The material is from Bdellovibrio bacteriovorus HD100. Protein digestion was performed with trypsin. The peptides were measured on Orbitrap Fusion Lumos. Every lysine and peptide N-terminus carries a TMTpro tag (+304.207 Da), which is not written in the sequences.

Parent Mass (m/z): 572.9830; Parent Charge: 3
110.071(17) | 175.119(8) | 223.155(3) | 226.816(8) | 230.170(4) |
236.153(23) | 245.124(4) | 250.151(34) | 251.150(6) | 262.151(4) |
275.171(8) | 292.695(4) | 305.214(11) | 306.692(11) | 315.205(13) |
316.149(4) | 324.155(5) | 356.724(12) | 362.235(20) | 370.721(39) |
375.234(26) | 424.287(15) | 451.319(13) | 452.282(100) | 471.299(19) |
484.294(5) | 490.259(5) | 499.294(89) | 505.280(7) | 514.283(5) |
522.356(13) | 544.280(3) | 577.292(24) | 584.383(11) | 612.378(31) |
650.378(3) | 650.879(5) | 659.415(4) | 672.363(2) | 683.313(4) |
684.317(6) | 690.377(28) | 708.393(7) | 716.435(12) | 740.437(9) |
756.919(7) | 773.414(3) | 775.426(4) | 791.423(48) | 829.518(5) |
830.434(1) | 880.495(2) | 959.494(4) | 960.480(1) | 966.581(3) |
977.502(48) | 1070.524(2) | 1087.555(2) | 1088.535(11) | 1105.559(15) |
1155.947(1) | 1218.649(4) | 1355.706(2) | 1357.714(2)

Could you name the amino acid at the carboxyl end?
Arginine, symbol R.

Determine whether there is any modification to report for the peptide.
No, there is none to report.

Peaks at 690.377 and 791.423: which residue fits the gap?
A difference of 101.046 is observed; it matches threonine (T), residue mass 101.048.

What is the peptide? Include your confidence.
1) GHLQWTLSDISR (99%)

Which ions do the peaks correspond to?
imm H 110.071 | y1 175.119 | HL-CO internal 223.155 | y2-NH3 245.124 | b2^2+ 250.151 | HL internal 251.150 | y2 262.151 | whole tag 305.214 | b3^2+ 306.692 | LSD internal 316.149 | b1 362.235 | b4^2+ 370.721 | y3 375.234 | a2 471.299 | y4 490.259 | b2 499.294 | b6-H2O^2+ 505.280 | b6^2+ 514.283 | y9-H2O^2+ 544.280 | y5 577.292 | a3 584.383 | b3 612.378 | y6-H2O 672.363 | y6 690.377 | b4 740.437 | y7-H2O 773.414 | y7 791.423 | y8-H2O 959.494 | y8-NH3 960.480 | y8 977.502 | y9-H2O 1087.555 | y9-NH3 1088.535 | y9 1105.559 | y10 1218.649 | y11 1355.706

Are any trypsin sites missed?
None were missed.

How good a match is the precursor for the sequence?
A theoretical m/z of 572.9833 puts the error at -0.5 ppm.